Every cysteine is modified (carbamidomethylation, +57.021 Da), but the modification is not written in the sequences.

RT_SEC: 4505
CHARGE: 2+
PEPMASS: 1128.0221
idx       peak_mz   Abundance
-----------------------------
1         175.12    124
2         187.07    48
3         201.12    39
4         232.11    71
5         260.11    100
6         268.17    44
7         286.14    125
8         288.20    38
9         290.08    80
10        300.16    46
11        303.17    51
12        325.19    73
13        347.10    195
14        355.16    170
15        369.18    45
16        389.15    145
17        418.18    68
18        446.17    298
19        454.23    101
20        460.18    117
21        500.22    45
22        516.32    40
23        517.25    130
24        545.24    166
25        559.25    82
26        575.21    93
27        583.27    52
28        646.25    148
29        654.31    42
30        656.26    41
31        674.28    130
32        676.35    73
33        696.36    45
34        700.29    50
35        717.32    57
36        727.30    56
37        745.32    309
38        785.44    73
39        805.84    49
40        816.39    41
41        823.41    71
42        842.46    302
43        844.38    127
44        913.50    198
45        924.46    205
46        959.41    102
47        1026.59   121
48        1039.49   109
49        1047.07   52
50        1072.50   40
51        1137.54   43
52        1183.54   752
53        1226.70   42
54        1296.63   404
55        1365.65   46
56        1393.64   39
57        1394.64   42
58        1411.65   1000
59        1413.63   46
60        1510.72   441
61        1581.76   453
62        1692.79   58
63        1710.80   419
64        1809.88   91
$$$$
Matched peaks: y1 +R (175.12) | y2 +I (288.20) | y4 +S(fo)L (516.32) | y5 +C (676.35) | y6 +F (823.41) | y7 +T (924.46) | y8 +D (1039.49) | y10 +GS (1183.54) | y11 +L (1296.63) | y12 +D (1411.65) | y13 +V (1510.72) | y14 +A (1581.76) | y15 +E (1710.80) | y16 +V (1809.88) | b3 +VGE (286.14) | b4 +C (446.17) | b5 +V (545.24) | b6 +E (674.28) | b7 +A (745.32) | b8 +V (844.38) | b9 +D (959.41) | b10 +L (1072.50) | y10-18^2 (583.27) | y12-18 (1393.64) | y12-17 (1394.64) | y15-18 (1692.79) | b7-18 (727.30) | a4 (418.18) | a5 (517.25) | a7 (717.32) | a8 (816.39) | int GE (187.07) | int CV-28 (232.11) | int CV (260.11) | int EC (290.08) | int VEA (300.16) | int GEC (347.10) | int ECV (389.15) | int CVEA (460.18)
Candidate: VGECVEAVDLGSDTFCS(fo)LIR - 0.85
Modified residues: formylation on S17; Elemental formula: C94H151N25O35S2; Calculated mass: 2254.0246 Da; Backbone bonds with an ion: 15 of 19; Protein: Uncharacterized protein (PSYICH_LOCUS2983, A0A9P0CMK9); Organism: Psylliodes chrysocephalus; Measured neutral mass: 2254.030 Da

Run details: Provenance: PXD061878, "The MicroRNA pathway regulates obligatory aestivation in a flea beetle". Source species: Psylliodes chrysocephalus. Sample details: material: whole body, adult females (pool of 4). Enzyme: trypsin. These are HCD spectra acquired on Q Exactive.